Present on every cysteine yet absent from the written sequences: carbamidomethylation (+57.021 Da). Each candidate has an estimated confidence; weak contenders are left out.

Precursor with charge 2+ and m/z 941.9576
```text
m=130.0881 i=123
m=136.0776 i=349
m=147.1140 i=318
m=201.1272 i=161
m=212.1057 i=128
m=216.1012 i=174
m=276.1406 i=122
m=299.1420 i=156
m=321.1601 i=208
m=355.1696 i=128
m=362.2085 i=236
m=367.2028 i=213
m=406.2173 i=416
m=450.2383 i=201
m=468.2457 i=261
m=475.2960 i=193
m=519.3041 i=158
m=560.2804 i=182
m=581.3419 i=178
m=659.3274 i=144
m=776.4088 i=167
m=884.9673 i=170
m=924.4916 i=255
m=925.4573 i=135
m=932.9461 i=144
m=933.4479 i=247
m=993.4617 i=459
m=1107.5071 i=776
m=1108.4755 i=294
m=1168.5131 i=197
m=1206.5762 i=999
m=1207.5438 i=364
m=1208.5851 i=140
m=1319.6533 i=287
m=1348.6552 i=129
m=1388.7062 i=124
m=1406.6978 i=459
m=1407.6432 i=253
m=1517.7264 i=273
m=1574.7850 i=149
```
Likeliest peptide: GSGFQSIVNGCQEICVK
Confidence in the match: high, 99%
Modifications: only the fixed ones
Intensity explained: 55%
Protein: 3-ketoacyl-CoA thiolase, mitochondrial (ACAA2, P42765)
Species: Homo sapiens
Observed mass: 1881.901 Da
Peptide ends: one end was not made by the enzyme
Marked peaks:
130.0881,y1-NH3
147.1140,y1
201.1272,int SI
216.1012,int QS
276.1406,int FQ
406.2173,y3
519.3041,y4
659.3274,b7-H2O
776.4088,b8
932.9461,precursor-H2O²⁺
933.4479,precursor-NH3²⁺
993.4617,y8
1107.5071,b11
1206.5762,y10
1319.6533,y11
1388.7062,y12-H2O
1406.6978,y12
1517.7264,y13-NH3

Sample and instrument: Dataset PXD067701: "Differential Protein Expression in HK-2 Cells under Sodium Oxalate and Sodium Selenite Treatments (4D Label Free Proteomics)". Source species: Homo sapiens. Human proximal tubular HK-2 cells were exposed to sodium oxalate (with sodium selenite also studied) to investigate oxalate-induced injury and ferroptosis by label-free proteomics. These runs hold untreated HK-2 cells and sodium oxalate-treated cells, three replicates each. Digestion was done with trypsin. Instrument: Q Exactive (fragmentation by HCD).